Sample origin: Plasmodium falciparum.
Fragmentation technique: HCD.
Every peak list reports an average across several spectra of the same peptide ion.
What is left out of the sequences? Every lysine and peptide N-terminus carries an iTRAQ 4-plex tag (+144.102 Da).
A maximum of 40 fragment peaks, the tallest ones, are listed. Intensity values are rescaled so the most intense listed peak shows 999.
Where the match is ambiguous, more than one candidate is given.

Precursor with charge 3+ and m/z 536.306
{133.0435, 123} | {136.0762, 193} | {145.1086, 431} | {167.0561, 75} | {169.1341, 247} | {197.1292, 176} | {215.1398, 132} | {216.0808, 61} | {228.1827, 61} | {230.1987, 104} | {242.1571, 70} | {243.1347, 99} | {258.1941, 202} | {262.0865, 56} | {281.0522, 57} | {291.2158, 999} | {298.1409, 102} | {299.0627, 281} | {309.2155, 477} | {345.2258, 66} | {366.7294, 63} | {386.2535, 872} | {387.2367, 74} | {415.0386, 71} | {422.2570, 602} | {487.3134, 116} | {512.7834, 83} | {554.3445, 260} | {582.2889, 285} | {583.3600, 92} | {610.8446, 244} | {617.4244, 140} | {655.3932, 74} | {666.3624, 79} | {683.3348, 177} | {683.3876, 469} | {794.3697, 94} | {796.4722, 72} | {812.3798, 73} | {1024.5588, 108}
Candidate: LEPVYEDLGRK
ID confidence: 99%
Modified residues: only the fixed ones | Chemical formula: C67[13C]6H119N17[15N]2O21 | Calculated monoisotopic mass: 1605.8970 Da | Share of listed intensity explained: 48% | Order taken from the database: P3-V4, Y5-E6, L8-R10
Fragment assignments: 136.0762 imm(Y) | 145.1086 whole tag | 169.1341 internal-PV-CO | 197.1292 internal-PV | 230.1987 a1 | 258.1941 b1 | 291.2158 y1 | 309.2155 y4 2+ | 366.7294 y5 2+ | 387.2367 b2 | 487.3134 y3-NH3 | 512.7834 y7 2+ | 583.3600 b4 | 610.8446 y9 2+ | 617.4244 y4 | 666.3624 y10-H2O 2+ | 1024.5588 y7